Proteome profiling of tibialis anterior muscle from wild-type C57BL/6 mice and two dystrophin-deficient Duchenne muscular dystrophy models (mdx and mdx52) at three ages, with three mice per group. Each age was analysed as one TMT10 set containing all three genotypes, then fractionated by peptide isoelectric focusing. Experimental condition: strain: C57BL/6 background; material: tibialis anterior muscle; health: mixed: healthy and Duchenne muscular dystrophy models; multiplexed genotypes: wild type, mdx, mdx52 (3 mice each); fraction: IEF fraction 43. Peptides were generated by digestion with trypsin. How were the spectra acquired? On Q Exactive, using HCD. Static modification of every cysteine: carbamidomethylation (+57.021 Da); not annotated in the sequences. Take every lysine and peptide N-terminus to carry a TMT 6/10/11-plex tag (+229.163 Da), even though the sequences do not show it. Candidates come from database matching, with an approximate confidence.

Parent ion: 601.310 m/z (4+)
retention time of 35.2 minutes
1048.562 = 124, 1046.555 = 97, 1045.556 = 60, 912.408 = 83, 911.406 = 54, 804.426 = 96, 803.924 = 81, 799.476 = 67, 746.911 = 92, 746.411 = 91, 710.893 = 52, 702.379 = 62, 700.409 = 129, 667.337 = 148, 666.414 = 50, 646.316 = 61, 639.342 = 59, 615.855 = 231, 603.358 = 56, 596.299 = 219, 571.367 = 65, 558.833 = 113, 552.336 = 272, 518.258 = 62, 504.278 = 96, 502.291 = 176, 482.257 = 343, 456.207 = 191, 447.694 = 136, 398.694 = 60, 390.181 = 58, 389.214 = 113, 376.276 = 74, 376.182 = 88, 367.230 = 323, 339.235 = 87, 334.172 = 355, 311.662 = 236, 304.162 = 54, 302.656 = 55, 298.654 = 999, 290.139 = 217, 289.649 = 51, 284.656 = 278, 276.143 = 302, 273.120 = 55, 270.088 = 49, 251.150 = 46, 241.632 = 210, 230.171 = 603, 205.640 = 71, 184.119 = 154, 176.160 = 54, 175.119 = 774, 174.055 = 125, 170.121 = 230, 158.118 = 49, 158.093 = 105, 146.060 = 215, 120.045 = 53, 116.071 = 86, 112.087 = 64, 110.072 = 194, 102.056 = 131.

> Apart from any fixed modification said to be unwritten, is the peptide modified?
Yes - oxidation to kynurenine on W8.

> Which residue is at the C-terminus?
R (arginine).

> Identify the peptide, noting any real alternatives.
HDNAEDAW(kyn)NLKQEVDR (0.90)

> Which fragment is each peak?
175.119: y1
389.214: y3
518.258: y4
646.316: y5
502.291: y6²⁺
558.833: y7²⁺
615.855: y8²⁺
710.893: y9²⁺
746.411: y10²⁺
803.924: y11²⁺
367.230: b1
184.119: b1²⁺
482.257: b2
241.632: b2²⁺
596.299: b3
298.654: b3²⁺
667.337: b4
334.172: b4²⁺
398.694: b5²⁺
911.406: b6
456.207: b6²⁺
158.093: y1-NH3
273.120: y2-NH3
702.379: y9-NH3²⁺
289.649: b3-H2O²⁺
290.139: b3-NH3²⁺
390.181: b5-NH3²⁺
447.694: b6-NH3²⁺
339.235: a1
639.342: a4
102.056: immonium E
110.072: immonium H
112.087: immonium R-NH3
230.171: cleaved tag
746.911: y10²⁺ iso1
804.426: y11²⁺ iso1

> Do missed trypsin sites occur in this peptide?
1 missed, following K11.

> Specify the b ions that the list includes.
b1, b2, b3, b4, b5 and b6.

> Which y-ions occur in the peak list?
y1, y3, y4, y5, y6, y7, y8, y9, y10 and y11.

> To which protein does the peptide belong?
Leucine-rich PPR motif-containing protein, mitochondrial (Lrpprc, Q6PB66), residues 723 to 738.